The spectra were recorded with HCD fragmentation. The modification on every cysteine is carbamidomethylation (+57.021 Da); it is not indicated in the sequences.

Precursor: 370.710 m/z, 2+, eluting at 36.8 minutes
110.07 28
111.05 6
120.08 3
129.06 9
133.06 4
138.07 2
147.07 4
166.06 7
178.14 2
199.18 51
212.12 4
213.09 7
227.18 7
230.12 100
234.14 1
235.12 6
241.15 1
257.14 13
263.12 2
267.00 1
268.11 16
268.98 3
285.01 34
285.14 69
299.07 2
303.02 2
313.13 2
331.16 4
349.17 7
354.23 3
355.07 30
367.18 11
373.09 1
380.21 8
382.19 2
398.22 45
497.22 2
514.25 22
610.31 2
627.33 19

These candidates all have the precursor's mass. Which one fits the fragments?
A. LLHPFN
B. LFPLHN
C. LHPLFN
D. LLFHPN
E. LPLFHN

Pick D, LLFHPN. The counts of b and y ions that match are 4 for A, 2 for B, 2 for C, 6 for D and 2 for E.

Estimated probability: 0.99
Fragment ions: imm H (110.07) | imm F (120.08) | y1 (133.06) | a2 (199.18) | y2-NH3 (213.09) | b2 (227.18) | y2 (230.12) | HP internal (235.12) | FH-CO internal (257.14) | FH internal (285.14) | y3-H2O (349.17) | y3 (367.18) | LFH internal (398.22) | y4-NH3 (497.22) | y4 (514.25) | y5-NH3 (610.31) | y5 (627.33)